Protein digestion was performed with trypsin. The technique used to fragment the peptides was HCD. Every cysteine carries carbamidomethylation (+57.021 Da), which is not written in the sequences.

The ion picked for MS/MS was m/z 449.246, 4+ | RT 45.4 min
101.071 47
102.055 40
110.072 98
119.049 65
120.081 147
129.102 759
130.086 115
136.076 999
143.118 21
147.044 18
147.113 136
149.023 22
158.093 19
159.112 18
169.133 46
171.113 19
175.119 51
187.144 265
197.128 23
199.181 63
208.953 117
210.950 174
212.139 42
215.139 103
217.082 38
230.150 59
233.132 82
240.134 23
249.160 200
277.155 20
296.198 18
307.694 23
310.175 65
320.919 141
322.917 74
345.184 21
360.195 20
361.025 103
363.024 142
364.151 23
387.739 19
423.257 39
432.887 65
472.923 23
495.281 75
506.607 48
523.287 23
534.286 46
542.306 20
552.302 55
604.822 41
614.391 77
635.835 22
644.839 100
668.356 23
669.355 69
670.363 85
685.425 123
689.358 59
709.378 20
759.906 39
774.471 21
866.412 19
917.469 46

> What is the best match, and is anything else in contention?
YITKGWKEVHELYK, confident, 99%

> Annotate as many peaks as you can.
136.076 is Y immonium; 129.102 is y1-H2O; 249.160 is a2; 147.113 is y1; 130.086 is y1-NH3; 644.839 is y10²⁺; 110.072 is H immonium; 310.175 is y2; 689.358 is y5; 552.302 is y4; 506.607 is y12³⁺; 534.286 is y4-H2O; 917.469 is y7; 102.055 is E immonium; 423.257 is y3; 472.923 is y11³⁺; 523.287 is y8²⁺; 635.835 is y10-H2O²⁺; 345.184 is y5²⁺; 360.195 is b3-H2O; 277.155 is b2

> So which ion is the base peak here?
The ion Y immonium gives the peak at m/z 136.076; it corresponds to the immonium ion of tyrosine.

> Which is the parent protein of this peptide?
RNA-binding protein RO60 (RO60, P10155), residues 201 to 214.

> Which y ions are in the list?
y1, y2, y3, y4, y5, y7, y8, y10, y11 and y12.

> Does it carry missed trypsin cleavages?
Cleavage was missed after K4 and K7, for a total of 2.